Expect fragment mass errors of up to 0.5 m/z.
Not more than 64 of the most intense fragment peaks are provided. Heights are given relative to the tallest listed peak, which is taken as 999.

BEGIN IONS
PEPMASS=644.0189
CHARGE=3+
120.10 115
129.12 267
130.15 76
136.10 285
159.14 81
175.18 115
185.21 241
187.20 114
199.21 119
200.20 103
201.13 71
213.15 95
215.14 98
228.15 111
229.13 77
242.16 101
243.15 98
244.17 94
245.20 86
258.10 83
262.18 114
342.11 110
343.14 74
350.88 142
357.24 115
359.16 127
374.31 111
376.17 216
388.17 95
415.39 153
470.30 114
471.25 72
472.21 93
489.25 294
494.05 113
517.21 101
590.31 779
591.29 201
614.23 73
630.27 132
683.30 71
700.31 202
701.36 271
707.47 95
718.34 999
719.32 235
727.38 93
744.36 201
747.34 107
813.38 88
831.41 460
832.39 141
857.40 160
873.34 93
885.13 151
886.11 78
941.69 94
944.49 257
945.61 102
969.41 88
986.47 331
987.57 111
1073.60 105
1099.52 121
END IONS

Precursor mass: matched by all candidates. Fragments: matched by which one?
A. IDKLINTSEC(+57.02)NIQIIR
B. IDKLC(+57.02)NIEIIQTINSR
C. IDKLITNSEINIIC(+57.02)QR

Candidate B. Matched fragment ions of the b and y series: 7 for A, 19 for B and 6 for C.

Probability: 0.99
Ion assignments: y(1) = 175.18; b(2) = 229.13; y(2) = 262.18; b(3) = 357.24; y(3)-NH3 = 359.16; y(3) = 376.17; b(4) = 470.30; y(4)-NH3 = 472.21; y(4) = 489.25; b(8)++ = 494.05; y(5) = 590.31; y(5) isotope = 591.29; b(5) = 630.27; y(6)-H2O = 700.31; y(6)-NH3 = 701.36; y(6) = 718.34; y(6) isotope = 719.32; b(6) = 744.36; y(7)-H2O = 813.38; y(7) = 831.41; y(7) isotope = 832.39; b(7) = 857.40; y(8) = 944.49; y(8) isotope = 945.61; b(8) = 986.47; b(8) isotope = 987.57; y(9) = 1073.60; b(9) = 1099.52